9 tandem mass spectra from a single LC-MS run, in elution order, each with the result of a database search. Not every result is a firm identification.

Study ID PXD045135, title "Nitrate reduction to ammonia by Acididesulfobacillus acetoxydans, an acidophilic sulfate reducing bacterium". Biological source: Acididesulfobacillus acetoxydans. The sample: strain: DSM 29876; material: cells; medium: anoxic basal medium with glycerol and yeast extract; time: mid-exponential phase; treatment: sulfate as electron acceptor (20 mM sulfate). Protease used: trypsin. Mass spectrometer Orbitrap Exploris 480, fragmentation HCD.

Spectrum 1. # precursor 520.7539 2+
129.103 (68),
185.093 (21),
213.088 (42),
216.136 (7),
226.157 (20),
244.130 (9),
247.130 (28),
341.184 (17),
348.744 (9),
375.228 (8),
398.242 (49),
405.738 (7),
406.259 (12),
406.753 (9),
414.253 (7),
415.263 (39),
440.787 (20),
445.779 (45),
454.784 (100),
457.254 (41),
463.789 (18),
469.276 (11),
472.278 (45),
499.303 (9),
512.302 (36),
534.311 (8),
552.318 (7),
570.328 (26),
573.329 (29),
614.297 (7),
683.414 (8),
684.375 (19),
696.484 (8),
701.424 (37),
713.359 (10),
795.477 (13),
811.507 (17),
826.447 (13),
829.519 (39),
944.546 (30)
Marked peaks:
| m/z | ion |
|---|---|
| 375.228 | y3 |
| 129.103 | y1-H2O |
| 244.130 | a3 |
Candidates, best first:
#1 AEAEHQVEK (confidence 60%)
#2 something unlisted (confidence 40%)

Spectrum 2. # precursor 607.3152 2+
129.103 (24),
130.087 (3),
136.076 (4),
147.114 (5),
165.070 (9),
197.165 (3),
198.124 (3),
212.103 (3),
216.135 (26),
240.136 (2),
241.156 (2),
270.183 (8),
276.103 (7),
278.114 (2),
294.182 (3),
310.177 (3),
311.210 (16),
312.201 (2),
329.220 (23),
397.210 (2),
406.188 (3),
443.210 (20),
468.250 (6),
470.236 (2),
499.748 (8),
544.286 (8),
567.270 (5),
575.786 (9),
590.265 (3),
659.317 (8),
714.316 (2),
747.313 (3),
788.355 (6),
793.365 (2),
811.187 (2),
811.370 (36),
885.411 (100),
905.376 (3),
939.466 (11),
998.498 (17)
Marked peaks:
| m/z | ion |
|---|---|
| 544.286 | y5 |
| 659.317 | y6 |
| 788.355 | y7 |
| 885.411 | y8 |
| 443.210 | y8++ |
| 998.498 | y9 |
| 499.748 | y9++ |
| 216.135 | b2 |
| 329.220 | b3 |
| 198.124 | b2-H2O |
| 311.210 | b3-H2O |
| 212.103 | internal NP |
Candidates, best first:
#1 SKLPEDASNPR (confidence 99%)
Looks chimeric with: M[Oxidation]QKPMDASYK [z=2] - y1 147.114, b2 276.103, y2 310.177, y3 397.210, y4 468.250, y6 714.316, y7 811.370, y8 939.466

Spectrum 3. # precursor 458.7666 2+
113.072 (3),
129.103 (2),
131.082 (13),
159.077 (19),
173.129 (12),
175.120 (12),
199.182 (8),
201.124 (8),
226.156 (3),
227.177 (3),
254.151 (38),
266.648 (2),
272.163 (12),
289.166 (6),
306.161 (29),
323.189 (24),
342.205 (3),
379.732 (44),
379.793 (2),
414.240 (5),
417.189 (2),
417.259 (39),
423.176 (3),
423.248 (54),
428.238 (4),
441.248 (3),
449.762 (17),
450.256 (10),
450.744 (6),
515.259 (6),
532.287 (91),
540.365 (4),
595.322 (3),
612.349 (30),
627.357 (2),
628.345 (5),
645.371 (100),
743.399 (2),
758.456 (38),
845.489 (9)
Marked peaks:
| m/z | ion |
|---|---|
| 175.120 | y1 |
| 289.166 | y2 |
| 417.259 | y3 |
| 532.287 | y4 |
| 266.648 | y4++ |
| 645.371 | y5 |
| 323.189 | y5++ |
| 758.456 | y6 |
| 379.732 | y6++ |
| 845.489 | y7 |
| 423.248 | y7++ |
| 159.077 | b2 |
| 272.163 | b3 |
| 515.259 | y4-NH3 |
| 627.357 | y5-H2O |
| 628.345 | y5-NH3 |
| 414.240 | y7-H2O++ |
| 254.151 | b3-H2O |
| 131.082 | a2 |
| 449.762 | precursor-H2O++ |
| 450.256 | precursor-NH3++ |
| 173.129 | internal SL-CO |
| 199.182 | internal LL-CO |
| 201.124 | internal SL |
| 227.177 | internal LL |
| 342.205 | internal LLD |
Candidates, best first:
#1 ASLLDKNR (confidence 99%)

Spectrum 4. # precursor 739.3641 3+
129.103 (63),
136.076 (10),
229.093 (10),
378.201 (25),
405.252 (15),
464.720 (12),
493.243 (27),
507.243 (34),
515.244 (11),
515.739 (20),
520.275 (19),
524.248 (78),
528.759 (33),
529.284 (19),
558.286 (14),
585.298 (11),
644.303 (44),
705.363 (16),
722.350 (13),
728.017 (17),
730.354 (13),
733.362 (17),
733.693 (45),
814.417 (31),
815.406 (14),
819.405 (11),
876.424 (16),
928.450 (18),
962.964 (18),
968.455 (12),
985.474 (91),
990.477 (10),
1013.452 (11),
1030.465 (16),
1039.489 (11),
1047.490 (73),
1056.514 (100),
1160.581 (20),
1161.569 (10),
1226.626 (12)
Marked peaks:
| m/z | ion |
|---|---|
| 378.201 | y4 |
| 507.243 | y5 |
| 644.303 | y6 |
| 814.417 | y8 |
| 928.450 | y9 |
| 985.474 | y10 |
| 493.243 | y10++ |
| 1056.514 | y11 |
| 528.759 | y11++ |
| 585.298 | y12++ |
| 1226.626 | y13 |
| 962.964 | y20++ |
| 405.252 | b3 |
| 520.275 | b4 |
| 705.363 | b6 |
| 819.405 | b7 |
| 876.424 | b8 |
| 990.477 | b9 |
| 1047.490 | b10 |
| 524.248 | b10++ |
| 1160.581 | b11 |
| 730.354 | b15++ |
| 129.103 | y1-H2O |
| 968.455 | y10-NH3 |
| 1039.489 | y11-NH3 |
| 1030.465 | b10-NH3 |
| 515.244 | b10-H2O++ |
| 515.739 | b10-NH3++ |
| 733.362 | precursor-H2O+++ |
| 733.693 | precursor-NH3+++ |
| 229.093 | internal GNG |
| 136.076 | immonium Y |
Candidates, best first:
#1 KYIDNANGNGLAGNGLHESGSK (confidence 99%)

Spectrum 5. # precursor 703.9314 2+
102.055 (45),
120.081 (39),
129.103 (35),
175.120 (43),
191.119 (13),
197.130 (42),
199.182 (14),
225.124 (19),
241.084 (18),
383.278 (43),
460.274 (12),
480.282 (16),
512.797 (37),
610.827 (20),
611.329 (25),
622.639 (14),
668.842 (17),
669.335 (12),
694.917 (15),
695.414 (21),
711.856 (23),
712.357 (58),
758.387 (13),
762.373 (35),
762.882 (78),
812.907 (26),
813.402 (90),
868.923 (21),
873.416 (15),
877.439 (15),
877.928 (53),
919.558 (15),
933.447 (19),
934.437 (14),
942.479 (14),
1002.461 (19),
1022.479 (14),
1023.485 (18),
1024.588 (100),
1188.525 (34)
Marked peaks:
| m/z | ion |
|---|---|
| 175.120 | y1 |
| 1024.588 | y9 |
| 512.797 | y9++ |
| 383.278 | b3 |
| 460.274 | b8++ |
| 199.182 | a2 |
| 695.414 | precursor-NH3++ |
| 102.055 | immonium E |
Candidates, best first:
#1 IIRPPVNEIISR (confidence 90%)

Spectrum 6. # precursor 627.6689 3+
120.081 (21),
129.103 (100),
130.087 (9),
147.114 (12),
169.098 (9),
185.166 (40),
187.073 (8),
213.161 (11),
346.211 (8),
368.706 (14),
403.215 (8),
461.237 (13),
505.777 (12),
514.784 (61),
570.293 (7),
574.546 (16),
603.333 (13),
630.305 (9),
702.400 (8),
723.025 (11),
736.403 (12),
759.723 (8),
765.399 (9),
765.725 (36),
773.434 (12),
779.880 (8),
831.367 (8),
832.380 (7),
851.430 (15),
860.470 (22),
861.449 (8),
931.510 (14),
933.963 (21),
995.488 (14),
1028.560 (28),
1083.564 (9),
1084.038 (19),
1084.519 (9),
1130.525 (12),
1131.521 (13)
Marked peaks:
| m/z | ion |
|---|---|
| 995.488 | y8 |
| 213.161 | b2 |
| 773.434 | b6 |
| 185.166 | a2 |
| 120.081 | immonium F |
Candidates, best first:
#1 VLREQFLSDEDFVKR (confidence 60%)
#2 something unlisted (confidence 40%)
Looks chimeric with: IVKGEIPAREDFDALDFKDAQK [z=4] - y1 147.114, y3 346.211, y4 461.237, y6 736.403, y7 851.430

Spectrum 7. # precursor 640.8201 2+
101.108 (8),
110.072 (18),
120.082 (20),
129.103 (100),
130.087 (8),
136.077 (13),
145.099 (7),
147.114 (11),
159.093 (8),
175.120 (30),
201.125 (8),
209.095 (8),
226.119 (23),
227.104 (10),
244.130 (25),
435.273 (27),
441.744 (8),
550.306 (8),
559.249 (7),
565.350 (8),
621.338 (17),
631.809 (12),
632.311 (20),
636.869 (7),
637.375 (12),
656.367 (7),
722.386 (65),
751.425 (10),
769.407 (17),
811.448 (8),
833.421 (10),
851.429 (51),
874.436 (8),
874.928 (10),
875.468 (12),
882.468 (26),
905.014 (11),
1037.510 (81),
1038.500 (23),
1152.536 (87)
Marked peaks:
| m/z | ion |
|---|---|
| 175.120 | y1 |
| 435.273 | y3 |
| 550.306 | y4 |
| 621.338 | y5 |
| 722.386 | y6 |
| 851.429 | y7 |
| 1037.510 | y8 |
| 1152.536 | y9 |
| 244.130 | b2 |
| 559.249 | b4 |
| 833.421 | y7-H2O |
| 226.119 | b2-H2O |
| 227.104 | b2-NH3 |
| 101.108 | a1 |
| 631.809 | precursor-H2O++ |
| 632.311 | precursor-NH3++ |
| 120.082 | immonium F |
| 159.093 | immonium W |
Candidates, best first:
#1 KDWETADFIR (confidence 99%)

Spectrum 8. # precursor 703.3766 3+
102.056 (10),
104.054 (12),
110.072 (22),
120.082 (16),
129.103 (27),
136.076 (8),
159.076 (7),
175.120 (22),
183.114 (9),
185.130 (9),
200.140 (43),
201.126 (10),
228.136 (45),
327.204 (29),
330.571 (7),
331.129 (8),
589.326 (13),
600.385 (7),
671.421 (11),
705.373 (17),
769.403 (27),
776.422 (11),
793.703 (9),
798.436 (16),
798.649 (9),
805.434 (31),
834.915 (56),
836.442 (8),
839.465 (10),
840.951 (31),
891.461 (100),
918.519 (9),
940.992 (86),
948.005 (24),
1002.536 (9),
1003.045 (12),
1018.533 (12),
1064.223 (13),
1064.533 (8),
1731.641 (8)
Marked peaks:
| m/z | ion |
|---|---|
| 175.120 | y1 |
| 1018.533 | y9 |
| 769.403 | y13++ |
| 834.915 | y14++ |
| 891.461 | y15++ |
| 940.992 | y16++ |
| 228.136 | b2 |
| 327.204 | b3 |
| 200.140 | a2 |
| 185.130 | internal LA |
| 102.056 | immonium E |
| 104.054 | immonium M |
| 120.082 | immonium F |
Candidates, best first:
#1 NLVLMESRFPSEAQLAFR (confidence 90%)

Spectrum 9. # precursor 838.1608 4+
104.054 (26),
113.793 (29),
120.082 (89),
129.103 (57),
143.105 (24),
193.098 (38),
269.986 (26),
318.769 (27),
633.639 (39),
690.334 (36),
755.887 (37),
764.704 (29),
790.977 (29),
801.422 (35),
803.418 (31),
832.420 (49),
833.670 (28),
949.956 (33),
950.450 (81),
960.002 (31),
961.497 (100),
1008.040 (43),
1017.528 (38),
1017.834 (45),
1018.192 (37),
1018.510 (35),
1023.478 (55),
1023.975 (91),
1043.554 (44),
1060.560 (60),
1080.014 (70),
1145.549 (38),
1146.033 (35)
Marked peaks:
| m/z | ion |
|---|---|
| 690.334 | y6 |
| 803.418 | y7 |
| 961.497 | y9 |
| 1060.560 | y10 |
| 949.956 | b17++ |
| 633.639 | b17+++ |
| 1023.478 | b18++ |
| 1080.014 | b19++ |
| 1145.549 | b20++ |
| 129.103 | y1-H2O |
| 1043.554 | y10-NH3 |
| 833.670 | precursor-H2O++++ |
| 104.054 | immonium M |
| 120.082 | immonium F |
| 1023.975 | b18++ iso1 |
Candidates, best first:
#1 GFKEIVEGKHDDMPEDAFLMVGTIDEVAEK (confidence 60%)
#2 something unlisted (confidence 40%)